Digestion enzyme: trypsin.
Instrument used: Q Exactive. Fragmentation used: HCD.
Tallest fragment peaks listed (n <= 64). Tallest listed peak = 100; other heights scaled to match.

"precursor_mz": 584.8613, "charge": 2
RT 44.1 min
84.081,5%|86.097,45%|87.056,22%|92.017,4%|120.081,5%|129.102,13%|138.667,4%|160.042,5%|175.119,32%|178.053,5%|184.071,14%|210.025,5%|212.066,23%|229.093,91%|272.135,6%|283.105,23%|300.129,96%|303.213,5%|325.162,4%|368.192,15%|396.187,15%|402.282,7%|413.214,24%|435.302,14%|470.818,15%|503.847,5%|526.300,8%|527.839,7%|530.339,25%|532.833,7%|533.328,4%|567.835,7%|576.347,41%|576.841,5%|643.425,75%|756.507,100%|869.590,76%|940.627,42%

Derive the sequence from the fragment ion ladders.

The 2+ precursor at m/z 584.8613 corresponds to a neutral mass of 1167.708 Da.

Stepping through the y ions from the C-terminus, beginning from water plus a proton (19.018):
y1 175.119: +156.101 = R
y2 303.213: +128.094 = K
y3 402.282: +99.069 = V
y4 530.339: +128.057 = Q
y5 643.425: +113.086 = L/I
y6 756.507: +113.082 = L/I
y7 869.590: +113.083 = L/I
y8 940.627: +71.037 = A
Intact peptide (MH+) less the final y ion: 228.09 = a gap that could be M + P, or N + N

b ions: N-terminus first, starting mass one proton (1.007):
b2 229.093: +228.086 = a gap that could be M + P, or N + N
b3 300.129: +71.036 = A
b4 413.214: +113.085 = L/I
b5 526.300: +113.086 = L/I

Sequence with mass gaps: [228.086]ALLLQVKR. L is written for L/I.

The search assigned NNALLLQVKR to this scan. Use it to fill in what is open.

Gap 228.086 -> NN (228.086)
The peptide's calculated mass is 1167.709 Da.

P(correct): 99%
Peak assignments: 84.081 K-NH3 immonium, 86.097 L/I immonium, 87.056 a1, 175.119 y1, 212.066 b2-NH3, 229.093 b2, 272.135 a3, 283.105 b3-NH3, 300.129 b3, 303.213 y2, 396.187 b4-NH3, 402.282 y3, 413.214 b4, 435.302 y7^2, 470.818 y8^2, 526.300 b5, 527.839 y9^2, 530.339 y4, 576.347 p-NH3^2, 643.425 y5, 756.507 y6, 869.590 y7, 940.627 y8